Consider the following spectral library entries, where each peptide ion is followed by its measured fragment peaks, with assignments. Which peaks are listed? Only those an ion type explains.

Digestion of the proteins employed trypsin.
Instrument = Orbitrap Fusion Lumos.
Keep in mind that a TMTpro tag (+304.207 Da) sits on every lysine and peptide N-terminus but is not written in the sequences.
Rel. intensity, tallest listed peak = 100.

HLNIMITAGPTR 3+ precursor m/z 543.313
peak 110.071 5 imm(H)
peak 175.118 4 y(1)
peak 200.139 3 internal LN-28
peak 221.640 6 b(1)^2
peak 228.134 3 internal LN
peak 278.181 10 b(2)^2
peak 305.214 4 tag ion
peak 335.203 100 b(3)^2
peak 356.192 5 y(3)-17
peak 391.745 30 b(4)^2
peak 413.213 8 y(4)-17
peak 414.278 5 a(1)
peak 430.239 11 y(4)
peak 442.272 34 b(1)
peak 457.266 3 b(5)^2
peak 501.276 12 y(5)
peak 527.360 1 a(2)
peak 555.358 8 b(2)
peak 585.298 2 y(6)-17
peak 602.324 33 y(6)
peak 669.398 12 b(3)
peak 697.400 1 y(7)-18
peak 715.408 28 y(7)
peak 754.485 1 a(4)
peak 782.483 4 b(4)
peak 828.437 1 y(8)-18
peak 846.447 23 y(8)
peak 913.524 3 b(5)
peak 959.533 6 y(9)
peak 1073.578 4 y(10)
Est. probability: 99%